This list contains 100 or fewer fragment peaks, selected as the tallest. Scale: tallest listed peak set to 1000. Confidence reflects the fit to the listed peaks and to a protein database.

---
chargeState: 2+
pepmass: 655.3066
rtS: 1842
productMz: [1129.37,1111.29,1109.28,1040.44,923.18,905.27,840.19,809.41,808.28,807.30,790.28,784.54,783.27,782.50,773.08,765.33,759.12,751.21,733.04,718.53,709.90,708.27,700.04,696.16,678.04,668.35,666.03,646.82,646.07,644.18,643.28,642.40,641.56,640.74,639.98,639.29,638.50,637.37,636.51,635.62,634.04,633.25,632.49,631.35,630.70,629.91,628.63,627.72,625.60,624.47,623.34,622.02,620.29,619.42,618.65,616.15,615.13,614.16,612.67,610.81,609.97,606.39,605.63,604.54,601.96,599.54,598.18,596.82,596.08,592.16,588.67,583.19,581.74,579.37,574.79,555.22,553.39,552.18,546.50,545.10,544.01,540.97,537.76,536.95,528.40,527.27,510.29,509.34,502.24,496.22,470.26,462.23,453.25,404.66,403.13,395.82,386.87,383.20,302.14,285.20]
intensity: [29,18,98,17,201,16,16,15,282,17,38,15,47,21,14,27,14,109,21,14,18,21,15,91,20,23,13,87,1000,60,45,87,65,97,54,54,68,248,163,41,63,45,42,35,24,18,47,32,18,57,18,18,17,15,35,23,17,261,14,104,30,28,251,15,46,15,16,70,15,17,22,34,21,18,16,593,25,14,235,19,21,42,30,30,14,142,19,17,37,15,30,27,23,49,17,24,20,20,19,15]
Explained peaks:
  470.26 y4
  527.27 y5
  614.16 y6
  751.21 y7
  808.28 y8
  404.66 y8^2+
  923.18 y9
  1109.28 y10
  555.22 y10^2+
  605.63 y11^2+
  502.24 b4
  696.16 b6
  783.27 b7
  1129.37 b11
  790.28 y8-18
  646.07 precursor-18^2+
  528.40 y5 13C
  615.13 y6 13C
  809.41 y8 13C
Plausible peptides:
1. VTWDGHSGSMAR[Label:13C(6)]	99%
Chemical formula: C48[13C]6H82N18O18S
Calculated mass: 1308.5976 Da
Precursor error: +0.8 ppm
Intensity explained: 52%
Bond coverage: 9 of 11
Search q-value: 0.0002
Protein: Splicing factor 3A subunit 1 (Sf3a1, Q8K4Z5)
Precursor neutral mass: 1308.599 Da

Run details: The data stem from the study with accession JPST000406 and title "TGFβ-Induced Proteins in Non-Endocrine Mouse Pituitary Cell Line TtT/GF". Origin (species): Mus musculus. Sample conditions: strain: TtT/GF; material: cultured cells; silac mix: vehicle (light) and TGFβ (heavy); fraction: fraction 16. Proteolysis was carried out with trypsin. The mass spectrometer was LTQ Orbitrap. Fragment masses are of low resolution, good to about 0.5 m/z.